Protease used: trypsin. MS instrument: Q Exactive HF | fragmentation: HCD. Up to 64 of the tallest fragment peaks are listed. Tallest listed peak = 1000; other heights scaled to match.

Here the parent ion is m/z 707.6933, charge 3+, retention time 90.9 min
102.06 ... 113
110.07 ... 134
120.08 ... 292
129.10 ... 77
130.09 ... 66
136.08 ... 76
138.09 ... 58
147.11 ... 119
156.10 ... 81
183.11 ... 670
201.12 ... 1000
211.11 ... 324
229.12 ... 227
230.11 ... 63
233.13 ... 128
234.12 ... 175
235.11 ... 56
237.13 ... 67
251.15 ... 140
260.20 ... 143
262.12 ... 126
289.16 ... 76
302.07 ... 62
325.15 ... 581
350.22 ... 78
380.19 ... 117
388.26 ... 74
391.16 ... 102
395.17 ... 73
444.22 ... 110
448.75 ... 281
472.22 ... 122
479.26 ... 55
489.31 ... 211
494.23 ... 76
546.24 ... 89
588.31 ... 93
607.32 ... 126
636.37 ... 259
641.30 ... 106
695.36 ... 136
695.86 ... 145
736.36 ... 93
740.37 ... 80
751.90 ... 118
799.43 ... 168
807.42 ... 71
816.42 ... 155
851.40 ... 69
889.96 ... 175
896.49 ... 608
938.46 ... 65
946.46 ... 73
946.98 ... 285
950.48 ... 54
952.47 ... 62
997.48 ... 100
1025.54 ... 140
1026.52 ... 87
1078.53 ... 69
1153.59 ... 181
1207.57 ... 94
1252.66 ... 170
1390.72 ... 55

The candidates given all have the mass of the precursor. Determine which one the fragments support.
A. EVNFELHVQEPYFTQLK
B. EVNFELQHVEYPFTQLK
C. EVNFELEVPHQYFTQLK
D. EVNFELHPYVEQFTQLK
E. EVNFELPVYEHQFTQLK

A, EVNFELHVQEPYFTQLK. Count the b and y ions that match: 17 for A, 15 for B, 12 for C, 12 for D and 11 for E.

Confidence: near certain
Peak annotations: y1+ +K (147.11); y2+ +L (260.20); y3+ +Q (388.26); y4+ +T (489.31); y5+ +F (636.37); y6+ +Y (799.43); y7+ +P (896.49); y7++ (448.75); y8+ +E (1025.54); y9+ +Q (1153.59); y10+ +V (1252.66); y11++ +H (695.36); y12++ +L (751.90); y13++ +E (816.42); y14++ +F (889.96); y15++ +N (946.98); b2+ +EV (229.12); y1-H2O+ (129.10); y1-NH3+ (130.09); y13-H2O++ (807.42); y15-NH3++ (938.46); b2-H2O+ (211.11); b3-H2O+ (325.15); b4-H2O+ (472.22); b7-H2O+ (851.40); b8-H2O+ (950.48); b9-H2O+ (1078.53); b10-H2O+ (1207.57); a1+ (102.06); a2+ (201.12); int TQ (230.11); int NF-CO (234.12); int HV (237.13); int LH (251.15); int NF (262.12); int LHV (350.22); int ELH (380.19); int NFE (391.16); int ELHV (479.26); int HVQE (494.23); immonium H (110.07); immonium F (120.08); immonium Y (136.08); y11++ M+1 (695.86)